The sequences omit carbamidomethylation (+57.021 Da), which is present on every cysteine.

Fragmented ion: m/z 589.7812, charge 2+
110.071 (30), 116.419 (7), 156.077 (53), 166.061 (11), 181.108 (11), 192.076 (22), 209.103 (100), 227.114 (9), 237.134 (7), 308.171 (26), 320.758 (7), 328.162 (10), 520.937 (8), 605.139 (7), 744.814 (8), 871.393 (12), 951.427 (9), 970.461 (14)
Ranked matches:
#1 AHVSNNDITAH - 99%
Modified residues: none
Formula: C48H75N17O18
Monoisotopic mass: 1177.5476 Da
Explained intensity: 78%
Bond coverage: 5 of 10
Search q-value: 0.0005
Neutral mass: 1177.548 Da
Interpreted peaks: y1 (156.077), y2 (227.114), y3 (328.162), y8 (871.393), y9 (970.461), b2 (209.103), b3 (308.171), a2 (181.108), internal-HV (237.134), immonium H (110.071)

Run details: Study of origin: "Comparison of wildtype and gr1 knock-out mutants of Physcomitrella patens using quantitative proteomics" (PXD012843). The sample under study is from Physcomitrium patens. Recorded for this sample: material: protonema; treatment: low light; mixed genotypes: wild type background (plastid roGFP2 sensor line) and gr1 knockout. The protease used was trypsin. Instrument: Q Exactive (fragmentation by HCD).